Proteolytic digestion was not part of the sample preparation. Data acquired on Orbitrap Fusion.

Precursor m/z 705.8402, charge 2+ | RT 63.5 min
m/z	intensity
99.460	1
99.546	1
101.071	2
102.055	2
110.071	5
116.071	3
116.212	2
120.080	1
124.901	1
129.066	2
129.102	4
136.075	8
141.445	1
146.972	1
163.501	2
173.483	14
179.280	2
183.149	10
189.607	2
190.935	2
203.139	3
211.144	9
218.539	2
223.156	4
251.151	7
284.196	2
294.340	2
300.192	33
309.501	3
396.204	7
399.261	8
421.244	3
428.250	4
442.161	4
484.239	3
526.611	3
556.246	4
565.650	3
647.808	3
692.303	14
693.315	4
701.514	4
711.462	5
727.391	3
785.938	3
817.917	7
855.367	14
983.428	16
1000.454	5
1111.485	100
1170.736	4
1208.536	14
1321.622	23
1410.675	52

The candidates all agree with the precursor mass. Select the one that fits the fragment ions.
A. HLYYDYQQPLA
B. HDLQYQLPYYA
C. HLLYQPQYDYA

A, namely HLYYDYQQPLA. Matched b and y ions per candidate: 11 for A, 1 for B and 2 for C.

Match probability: 99%
Peak assignments: 101.07: Q immonium, 110.07: H immonium, 136.08: Y immonium, 183.15: int(PL-CO), 203.14: y2, 211.14: int(PL), 223.16: a2, 251.15: b2, 300.19: y3, 396.20: b3-H2O, 428.25: y4, 442.16: int(YYD), 556.25: b8^2, 692.30: b5, 855.37: b6, 983.43: b7, 1111.49: b8, 1208.54: b9, 1321.62: b10, 1410.68: parent